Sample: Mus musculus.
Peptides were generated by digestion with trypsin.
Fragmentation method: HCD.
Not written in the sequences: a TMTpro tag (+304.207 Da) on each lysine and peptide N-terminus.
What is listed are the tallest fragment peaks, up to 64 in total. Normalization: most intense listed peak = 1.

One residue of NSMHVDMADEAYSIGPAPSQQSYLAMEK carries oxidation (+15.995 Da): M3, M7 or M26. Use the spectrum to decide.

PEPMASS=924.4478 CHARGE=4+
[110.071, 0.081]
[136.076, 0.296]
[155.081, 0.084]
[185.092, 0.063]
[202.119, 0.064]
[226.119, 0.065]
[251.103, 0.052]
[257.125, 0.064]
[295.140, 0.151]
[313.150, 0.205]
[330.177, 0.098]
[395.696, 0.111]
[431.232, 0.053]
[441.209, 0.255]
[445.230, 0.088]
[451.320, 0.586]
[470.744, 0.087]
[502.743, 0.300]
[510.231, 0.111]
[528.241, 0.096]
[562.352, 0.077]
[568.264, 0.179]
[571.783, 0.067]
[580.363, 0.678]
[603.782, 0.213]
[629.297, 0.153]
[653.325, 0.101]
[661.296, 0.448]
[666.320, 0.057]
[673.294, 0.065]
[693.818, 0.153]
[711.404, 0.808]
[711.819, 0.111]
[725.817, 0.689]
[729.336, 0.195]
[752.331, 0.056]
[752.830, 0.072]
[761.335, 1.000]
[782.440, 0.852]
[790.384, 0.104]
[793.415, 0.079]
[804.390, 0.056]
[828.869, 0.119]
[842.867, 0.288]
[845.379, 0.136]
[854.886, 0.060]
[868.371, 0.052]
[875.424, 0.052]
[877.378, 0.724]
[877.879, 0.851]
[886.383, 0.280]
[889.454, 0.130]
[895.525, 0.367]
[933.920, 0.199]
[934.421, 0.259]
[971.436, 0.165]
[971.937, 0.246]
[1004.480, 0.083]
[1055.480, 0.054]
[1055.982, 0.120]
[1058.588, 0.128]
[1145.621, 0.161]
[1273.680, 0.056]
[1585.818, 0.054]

The ions b(4)^2 at 395.696, b(6)^2 at 502.743 and b(5) at 889.454 fit M3 and not M7. y(3) at 711.404, b(11)^2 at 761.335 and y(4) at 782.440 can be matched with the modification on M3, but not with it on M26. The site is M3: NSM[Oxidation]HVDMADEAYSIGPAPSQQSYLAMEK.

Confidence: 0.99
Marked peaks: 110.071 -> imm H, 136.076 -> imm Y, 155.081 -> int(GP), 185.092 -> int(PS), 226.119 -> int(GPA), 251.103 -> int(YS), 257.125 -> int(QQ), 295.140 -> int(PSQ-H2O), 313.150 -> int(PSQ), 395.696 -> b(4)^2, 441.209 -> int(PSQQ), 445.230 -> b(5)^2, 451.320 -> y(1), 502.743 -> b(6)^2, 528.241 -> int(PSQQS), 562.352 -> y(2)-H2O, 568.264 -> b(7)^2, 580.363 -> y(2), 603.782 -> b(8)^2, 653.325 -> b(3), 661.296 -> b(9)^2, 711.404 -> y(3), 725.817 -> b(10)^2, 752.331 -> b(11)-H2O^2, 752.830 -> b(11)-H2O^2 M+1, 761.335 -> b(11)^2, 782.440 -> y(4), 790.384 -> b(4), 793.415 -> y(11)^2, 842.867 -> b(12)^2, 877.378 -> b(13)-H2O^2, 877.879 -> b(13)-H2O^2 M+1, 886.383 -> b(13)^2, 889.454 -> b(5), 895.525 -> y(5), 933.920 -> b(14)-H2O^2, 934.421 -> b(14)-H2O^2 M+1, 971.436 -> b(15)^2, 971.937 -> b(15)^2 M+1, 1004.480 -> b(6), 1055.480 -> b(17)^2, 1055.982 -> b(17)^2 M+1, 1058.588 -> y(6), 1145.621 -> y(7), 1273.680 -> y(8), 1585.818 -> y(11)